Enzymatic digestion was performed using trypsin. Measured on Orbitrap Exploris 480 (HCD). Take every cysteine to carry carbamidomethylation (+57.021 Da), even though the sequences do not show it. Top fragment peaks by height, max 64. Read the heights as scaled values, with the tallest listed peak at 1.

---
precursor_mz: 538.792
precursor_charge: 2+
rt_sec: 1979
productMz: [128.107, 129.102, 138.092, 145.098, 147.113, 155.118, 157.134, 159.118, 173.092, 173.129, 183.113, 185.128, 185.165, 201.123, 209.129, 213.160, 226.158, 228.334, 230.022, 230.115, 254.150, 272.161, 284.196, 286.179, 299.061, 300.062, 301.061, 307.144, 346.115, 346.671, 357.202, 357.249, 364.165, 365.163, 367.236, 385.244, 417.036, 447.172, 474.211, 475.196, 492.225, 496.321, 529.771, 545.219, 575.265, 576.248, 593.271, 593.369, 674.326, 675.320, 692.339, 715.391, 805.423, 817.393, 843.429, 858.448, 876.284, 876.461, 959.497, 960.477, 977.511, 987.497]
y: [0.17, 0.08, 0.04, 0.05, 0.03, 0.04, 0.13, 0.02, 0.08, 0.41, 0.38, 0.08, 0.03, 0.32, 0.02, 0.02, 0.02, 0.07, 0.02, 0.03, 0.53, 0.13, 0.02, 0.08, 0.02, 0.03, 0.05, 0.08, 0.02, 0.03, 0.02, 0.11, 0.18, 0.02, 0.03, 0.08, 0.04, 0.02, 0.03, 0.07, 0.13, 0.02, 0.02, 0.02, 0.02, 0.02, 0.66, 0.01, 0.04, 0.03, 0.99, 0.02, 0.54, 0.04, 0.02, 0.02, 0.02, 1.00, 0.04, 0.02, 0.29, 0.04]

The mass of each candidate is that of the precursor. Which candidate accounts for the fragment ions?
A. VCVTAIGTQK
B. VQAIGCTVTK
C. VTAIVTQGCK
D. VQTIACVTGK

Answer: C

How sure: 0.99
Assignments: {"147.113": "y1+", "307.144": "y2+", "364.165": "y3+", "492.225": "y4+", "593.271": "y5+", "692.339": "y6+", "346.671": "y6++", "805.423": "y7+", "876.461": "y8+", "977.511": "y9+", "201.123": "b2+", "272.161": "b3+", "385.244": "b4+", "129.102": "y1-H2O+", "474.211": "y4-H2O+", "475.196": "y4-NH3+", "575.265": "y5-H2O+", "576.248": "y5-NH3+", "674.326": "y6-H2O+", "858.448": "y8-H2O+", "959.497": "y9-H2O+", "960.477": "y9-NH3+", "183.113": "b2-H2O+", "254.150": "b3-H2O+", "367.236": "b4-H2O+", "173.129": "a2+", "357.249": "a4+", "145.098": "internal TA-CO", "157.134": "internal AI-CO", "173.092": "internal TA", "185.128": "internal AI", "185.165": "internal IV-CO", "213.160": "internal IV", "230.115": "internal TQ", "284.196": "internal AIV", "286.179": "internal TAI", "346.115": "internal QGC"}